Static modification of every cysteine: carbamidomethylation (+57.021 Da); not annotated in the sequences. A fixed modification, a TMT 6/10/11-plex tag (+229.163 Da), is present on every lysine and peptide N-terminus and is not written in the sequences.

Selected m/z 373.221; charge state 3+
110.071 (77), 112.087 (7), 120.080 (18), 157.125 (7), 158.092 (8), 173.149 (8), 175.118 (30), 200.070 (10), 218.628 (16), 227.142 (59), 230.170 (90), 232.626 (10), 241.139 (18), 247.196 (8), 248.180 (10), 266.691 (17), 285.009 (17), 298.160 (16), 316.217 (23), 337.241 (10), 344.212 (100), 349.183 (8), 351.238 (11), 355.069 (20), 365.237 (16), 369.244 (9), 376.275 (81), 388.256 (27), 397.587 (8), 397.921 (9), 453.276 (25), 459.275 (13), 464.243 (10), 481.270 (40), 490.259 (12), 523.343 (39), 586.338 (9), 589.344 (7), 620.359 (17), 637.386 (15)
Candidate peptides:
1. RELSEVR	low
2. RLESVER	very low
Measured neutral mass: 1116.641 Da
Marked peaks for the first candidate: 112.087 -> Imm-R-NH3 | 158.092 -> y1-NH3 | 175.118 -> y1 | 230.170 -> cleaved tag | 490.259 -> y4

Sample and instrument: Sample: Thermochaetoides thermophila. Experimental condition: strain: CGMCC 3.17990; material: mycelium; medium: CCM medium; time: 3 days growth; temperature: 30, 50 and 55 °C mixed in one TMT set; fraction: 14. Enzyme: trypsin. The mass spectrometer used was Q Exactive Plus, with HCD as the fragmentation method.